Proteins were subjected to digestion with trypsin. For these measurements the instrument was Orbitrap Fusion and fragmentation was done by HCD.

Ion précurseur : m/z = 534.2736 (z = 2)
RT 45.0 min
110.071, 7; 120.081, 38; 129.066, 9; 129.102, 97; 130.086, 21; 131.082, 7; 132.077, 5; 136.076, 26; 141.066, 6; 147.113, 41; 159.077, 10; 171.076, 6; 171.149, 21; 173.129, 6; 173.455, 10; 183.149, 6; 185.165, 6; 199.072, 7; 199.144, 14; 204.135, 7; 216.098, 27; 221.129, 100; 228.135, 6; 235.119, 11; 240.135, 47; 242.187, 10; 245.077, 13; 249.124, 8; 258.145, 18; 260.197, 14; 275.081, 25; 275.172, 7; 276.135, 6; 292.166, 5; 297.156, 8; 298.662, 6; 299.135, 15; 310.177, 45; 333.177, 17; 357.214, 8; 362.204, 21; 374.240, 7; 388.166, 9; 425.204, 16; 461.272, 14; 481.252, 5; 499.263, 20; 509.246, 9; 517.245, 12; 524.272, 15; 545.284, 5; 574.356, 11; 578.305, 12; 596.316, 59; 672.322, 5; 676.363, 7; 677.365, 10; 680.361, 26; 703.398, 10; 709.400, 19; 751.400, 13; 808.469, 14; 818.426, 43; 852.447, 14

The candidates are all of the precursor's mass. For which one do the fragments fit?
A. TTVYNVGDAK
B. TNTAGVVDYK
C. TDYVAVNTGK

(B)

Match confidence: very strong
Peak labels:
129.102 → y1-H2O
310.177 → y2
147.113 → y1
216.098 → b2
680.361 → y6
136.076 → imm(Y)
130.086 → y1-NH3
425.204 → y3
299.135 → b3-H2O
524.272 → y4
852.447 → y8
751.400 → y7
199.072 → b2-NH3
228.135 → internal AGV
292.166 → y2-H2O